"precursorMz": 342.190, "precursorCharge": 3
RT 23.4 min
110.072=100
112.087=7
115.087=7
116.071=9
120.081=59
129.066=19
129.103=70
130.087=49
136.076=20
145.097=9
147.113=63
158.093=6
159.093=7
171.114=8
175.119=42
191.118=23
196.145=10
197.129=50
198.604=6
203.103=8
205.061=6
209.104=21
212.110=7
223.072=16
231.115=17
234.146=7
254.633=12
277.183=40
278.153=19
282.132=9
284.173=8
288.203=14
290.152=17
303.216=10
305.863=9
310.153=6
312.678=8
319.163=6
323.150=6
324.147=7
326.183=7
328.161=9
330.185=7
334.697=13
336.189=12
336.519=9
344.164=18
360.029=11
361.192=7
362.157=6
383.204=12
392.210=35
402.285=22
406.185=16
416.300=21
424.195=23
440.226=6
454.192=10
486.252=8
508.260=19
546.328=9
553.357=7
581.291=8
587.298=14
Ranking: {"QIDDHLRK": "very strong"}
PTMs: none
Chemical formula: C43H73N15O14
Calculated mass: 1023.5461 Da
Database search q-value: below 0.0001
Protein's organism: Bombyx mori
Labelled peaks: 110.072 immonium H; 129.103 y1-H2O+; 147.113 y1+; 130.087 y1-NH3+; 277.183 y4++; 392.210 y6++; 416.300 y3+; 334.697 y5++; 383.204 y6-H2O++; 336.189 prec-H2O+++; 454.192 b4-H2O+; 303.216 y2+; 336.519 prec-NH3+++; 112.087 immonium R-NH3; 553.357 y4+; 326.183 y5-NH3++

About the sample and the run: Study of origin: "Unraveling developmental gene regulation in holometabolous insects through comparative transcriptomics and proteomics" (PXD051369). Sample species: Bombyx mori. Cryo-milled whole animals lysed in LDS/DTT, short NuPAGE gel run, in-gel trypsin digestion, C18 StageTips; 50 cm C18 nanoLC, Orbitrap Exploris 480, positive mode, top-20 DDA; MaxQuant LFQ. Proteolysis: trypsin. Mass spectrometer: Orbitrap Exploris 480. Fragmentation method: HCD.